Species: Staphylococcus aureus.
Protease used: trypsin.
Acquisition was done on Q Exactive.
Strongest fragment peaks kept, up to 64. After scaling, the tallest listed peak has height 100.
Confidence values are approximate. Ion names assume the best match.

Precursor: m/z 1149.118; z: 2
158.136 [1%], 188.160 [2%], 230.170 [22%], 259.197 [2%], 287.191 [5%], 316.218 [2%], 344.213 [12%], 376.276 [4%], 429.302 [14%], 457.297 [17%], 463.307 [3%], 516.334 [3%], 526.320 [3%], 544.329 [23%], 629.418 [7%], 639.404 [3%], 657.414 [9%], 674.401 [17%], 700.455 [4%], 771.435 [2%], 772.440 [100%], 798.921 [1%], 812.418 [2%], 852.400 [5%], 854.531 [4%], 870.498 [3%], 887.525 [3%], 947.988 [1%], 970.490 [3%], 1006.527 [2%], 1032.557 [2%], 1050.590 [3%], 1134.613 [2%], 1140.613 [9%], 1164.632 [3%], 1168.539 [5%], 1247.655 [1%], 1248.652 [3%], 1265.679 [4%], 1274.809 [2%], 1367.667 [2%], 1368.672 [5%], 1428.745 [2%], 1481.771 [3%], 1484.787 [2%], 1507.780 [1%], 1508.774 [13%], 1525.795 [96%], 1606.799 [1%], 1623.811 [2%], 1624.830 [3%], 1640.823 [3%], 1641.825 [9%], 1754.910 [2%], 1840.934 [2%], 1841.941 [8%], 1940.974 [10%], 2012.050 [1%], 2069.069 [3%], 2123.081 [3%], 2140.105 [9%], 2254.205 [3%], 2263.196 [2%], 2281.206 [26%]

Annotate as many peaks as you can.
| m/z | ion |
|---|---|
| 376.276 | y1 |
| 463.307 | y2 |
| 674.401 | y4 |
| 887.525 | y6 |
| 1050.590 | y7 |
| 1164.632 | y8 |
| 1265.679 | y9 |
| 1428.745 | y10 |
| 1525.795 | y11 |
| 1640.823 | y12 |
| 1840.934 | y14 |
| 287.191 | b1 |
| 344.213 | b2 |
| 457.297 | b3 |
| 544.329 | b4 |
| 657.414 | b5 |
| 772.440 | b6 |
| 1032.557 | b8 |
| 1247.655 | b10 |
| 812.418 | b13++ |
| 870.498 | y6-NH3 |
| 1248.652 | y9-NH3 |
| 1507.780 | y11-H2O |
| 1508.774 | y11-NH3 |
| 526.320 | b4-H2O |
| 639.404 | b5-H2O |
| 1606.799 | b13-NH3 |
| 259.197 | a1 |
| 316.218 | a2 |
| 429.302 | a3 |
| 516.334 | a4 |
| 629.418 | a5 |
| 1140.613 | precursor-NH3++ |
| 230.170 | tag ion |

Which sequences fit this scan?
(+229.16)-GGISIDPYTNYGRPNSK(+229.16), very high

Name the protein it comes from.
NADPH-dependent 7-cyano-7-deazaguanine reductase (queF, Q99VP5), residues 128 to 144.

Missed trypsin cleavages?
No missed cleavages.